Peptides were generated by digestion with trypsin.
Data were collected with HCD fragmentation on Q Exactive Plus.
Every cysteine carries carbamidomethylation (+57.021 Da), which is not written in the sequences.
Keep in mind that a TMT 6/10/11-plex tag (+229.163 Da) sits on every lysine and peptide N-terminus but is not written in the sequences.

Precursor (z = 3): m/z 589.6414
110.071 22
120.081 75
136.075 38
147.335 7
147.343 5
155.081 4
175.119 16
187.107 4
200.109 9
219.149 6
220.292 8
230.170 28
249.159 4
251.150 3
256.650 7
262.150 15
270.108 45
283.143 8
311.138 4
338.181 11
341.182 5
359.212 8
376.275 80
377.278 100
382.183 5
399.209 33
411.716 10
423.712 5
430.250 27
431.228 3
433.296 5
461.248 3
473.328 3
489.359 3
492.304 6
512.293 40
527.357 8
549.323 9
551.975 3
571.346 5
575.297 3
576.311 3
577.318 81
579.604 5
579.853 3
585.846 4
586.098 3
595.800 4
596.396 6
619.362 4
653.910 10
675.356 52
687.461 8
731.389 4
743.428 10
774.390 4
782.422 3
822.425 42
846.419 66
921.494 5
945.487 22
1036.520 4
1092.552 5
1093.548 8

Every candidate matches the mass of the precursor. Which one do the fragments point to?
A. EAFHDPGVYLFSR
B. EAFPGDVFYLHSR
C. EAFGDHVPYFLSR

Option B, EAFPGDVFYLHSR. Matched b and y ion counts: 6 for A, 22 for B and 7 for C.

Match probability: 0.99
Labelled peaks: 577.318 b3+, 120.081 immonium F, 846.419 b6+, 675.356 y5+, 270.108 int. PGD, 822.425 y6+, 512.293 y4+, 136.075 immonium Y, 399.209 y3+, 230.170 tag ion, 430.250 b2+, 110.071 immonium H, 945.487 b7+, 175.119 y1+, 262.150 y2+, 338.181 y5++, 411.716 y6++, 200.109 y3++, 549.323 a3+, 1093.548 y9+, 283.143 int. FY-CO, 359.212 b1+, 256.650 y4++, 1092.552 b8+, 921.494 y7+, 382.183 y3-NH3+, 731.389 b5+, 311.138 int. FY, 595.800 y10++, 155.081 int. PG, 1036.520 y8+, 461.248 y7++, 251.150 int. LH